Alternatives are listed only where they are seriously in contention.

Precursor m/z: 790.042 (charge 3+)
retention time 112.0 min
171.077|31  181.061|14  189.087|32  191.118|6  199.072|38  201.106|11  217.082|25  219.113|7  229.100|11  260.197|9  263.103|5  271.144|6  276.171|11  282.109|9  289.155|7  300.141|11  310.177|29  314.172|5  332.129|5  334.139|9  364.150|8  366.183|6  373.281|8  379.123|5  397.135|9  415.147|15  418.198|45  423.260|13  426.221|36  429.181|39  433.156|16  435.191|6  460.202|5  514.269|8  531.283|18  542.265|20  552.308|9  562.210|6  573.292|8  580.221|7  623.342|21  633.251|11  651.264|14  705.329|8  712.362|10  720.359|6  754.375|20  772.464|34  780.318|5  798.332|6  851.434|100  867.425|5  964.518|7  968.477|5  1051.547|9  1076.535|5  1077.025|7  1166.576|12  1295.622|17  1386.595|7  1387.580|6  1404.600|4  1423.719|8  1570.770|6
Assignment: (+42.01)-SSTDFAFFKEDSLPMAEIYK (probable)
PTMs: acetylation on the N-terminus
Monoisotopic mass: 2367.0981 Da
Share of listed intensity explained: 73%
Backbone bonds with an ion: 16 of 19
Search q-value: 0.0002
Neutral mass: 2367.104 Da
Order not shown by the fragments: S1-S2, T3-D4, Y19-K20
Explained peaks: a2 189.09; internal FA-CO 191.12; b2-H2O 199.07; internal PM-CO 201.11; b2 217.08; internal FA 219.11; internal PM 229.10; internal DF 263.10; internal FK 276.17; y2 310.18; internal AEI 314.17; internal MAE 332.13; internal DFA 334.14; internal TDF 364.15; internal FAF 366.18; b4-H2O 415.15; y3 423.26; y7^2+ 426.22; internal PMAE 429.18; b4 433.16; internal TDFA 435.19; internal KEDS 460.20; internal PMAEI 542.27; y4 552.31; b5-H2O 562.21; b5 580.22; y5 623.34; b6-H2O 633.25; b6 651.26; internal PMAEIY 705.33; y12^2+ 712.36; y6 754.38; b7-H2O 780.32; b7 798.33; y7 851.43; y8 964.52; y16^2+ 968.48; y9 1051.55; y10 1166.58; y11 1295.62; b12-H2O 1386.60; b12-NH3 1387.58; b12 1404.60; y12 1423.72; y13 1570.77

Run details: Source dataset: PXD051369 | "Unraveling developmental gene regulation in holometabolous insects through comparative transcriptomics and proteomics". Sample species: Bombyx mori. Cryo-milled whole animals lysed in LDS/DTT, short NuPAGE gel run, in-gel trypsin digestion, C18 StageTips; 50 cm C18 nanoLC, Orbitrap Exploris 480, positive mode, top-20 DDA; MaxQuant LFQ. Sample conditions: material: whole animal; time: pupa, day 3 post-pupation; stage: pupa. Proteins were subjected to digestion with trypsin. Instrument and fragmentation method: Orbitrap Exploris 480, HCD.